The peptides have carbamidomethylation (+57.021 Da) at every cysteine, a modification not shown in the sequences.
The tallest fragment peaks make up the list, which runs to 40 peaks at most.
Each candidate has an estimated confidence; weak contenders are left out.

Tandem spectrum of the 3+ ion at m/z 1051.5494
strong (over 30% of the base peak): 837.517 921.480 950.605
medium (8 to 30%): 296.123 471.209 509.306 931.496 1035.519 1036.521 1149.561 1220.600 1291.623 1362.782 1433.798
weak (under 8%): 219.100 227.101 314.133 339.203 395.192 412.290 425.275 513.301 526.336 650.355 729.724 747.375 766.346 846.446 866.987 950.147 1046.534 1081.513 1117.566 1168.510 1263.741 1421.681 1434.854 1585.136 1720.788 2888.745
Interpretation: KAVLNPTIIPESVAGNQEAANNPSSHPQLVG (prob. 90%)
Chemical formula: C136H222N40O46; Calculated monoisotopic mass: 3151.6262 Da; Error: +0.1 ppm; Share of listed intensity explained: 79%; Backbone bonds with an ion: 14 of 30; Precursor neutral mass: 3151.626 Da; Order not shown by the fragments: K1-L4, P6-I8, P10-S12, A14-Q17, P23-S25, P27-G31
Fragment assignments: 227.10 int. PE; 296.12 int. PES-H2O; 314.13 int. PES; 339.20 int. PQL; 412.29 b4+; 425.28 int. PTII; 509.31 b5-NH3+; 513.30 y5+; 526.34 b5+; 650.36 y6+; 766.35 y15-NH3++; 837.52 b8+; 866.99 b17++; 921.48 y9+; 931.50 b18++; 950.61 b9+; 1035.52 y10+; 1036.52 y10+ isotope; 1149.56 y11+; 1220.60 y12+; 1263.74 b12+; 1291.62 y13+; 1362.78 b13+

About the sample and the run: Taxonomy: Homo sapiens. The data were collected using HCD fragmentation.